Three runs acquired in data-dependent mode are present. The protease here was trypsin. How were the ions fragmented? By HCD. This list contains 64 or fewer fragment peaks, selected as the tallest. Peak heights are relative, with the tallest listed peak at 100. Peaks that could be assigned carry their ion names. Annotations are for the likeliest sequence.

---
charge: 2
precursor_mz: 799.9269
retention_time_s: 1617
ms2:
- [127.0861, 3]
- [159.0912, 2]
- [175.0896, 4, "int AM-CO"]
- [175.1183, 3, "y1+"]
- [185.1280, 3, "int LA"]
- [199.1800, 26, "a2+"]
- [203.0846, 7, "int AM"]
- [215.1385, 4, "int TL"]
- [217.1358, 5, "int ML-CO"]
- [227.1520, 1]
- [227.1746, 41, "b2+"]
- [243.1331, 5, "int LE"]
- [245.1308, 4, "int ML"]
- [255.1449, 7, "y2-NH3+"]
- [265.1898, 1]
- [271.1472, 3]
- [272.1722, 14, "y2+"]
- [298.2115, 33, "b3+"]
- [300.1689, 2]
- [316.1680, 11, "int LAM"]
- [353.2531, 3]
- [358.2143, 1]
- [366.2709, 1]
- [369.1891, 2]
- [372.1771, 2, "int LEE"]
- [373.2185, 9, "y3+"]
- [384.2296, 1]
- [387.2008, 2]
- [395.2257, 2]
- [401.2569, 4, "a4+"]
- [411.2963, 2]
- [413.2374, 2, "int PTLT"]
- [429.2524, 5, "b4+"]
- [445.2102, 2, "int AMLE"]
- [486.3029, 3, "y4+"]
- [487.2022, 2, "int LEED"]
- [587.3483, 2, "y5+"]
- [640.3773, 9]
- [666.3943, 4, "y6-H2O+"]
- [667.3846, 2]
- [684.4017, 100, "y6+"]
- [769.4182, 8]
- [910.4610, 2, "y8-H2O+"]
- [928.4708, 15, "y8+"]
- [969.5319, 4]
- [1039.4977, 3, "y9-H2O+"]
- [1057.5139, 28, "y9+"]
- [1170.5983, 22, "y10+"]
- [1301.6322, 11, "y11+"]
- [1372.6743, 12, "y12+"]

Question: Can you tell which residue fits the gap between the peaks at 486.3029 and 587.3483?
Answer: Peak-to-peak difference 101.0454; matches threonine (T), residue mass 101.0477.

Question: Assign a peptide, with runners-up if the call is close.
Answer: LLAMLEEDPTLTPR
Confidence: 0.99
Next best: nothing close

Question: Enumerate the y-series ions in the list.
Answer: y1, y2, y3, y4, y5, y6, y8, y9, y10, y11 and y12.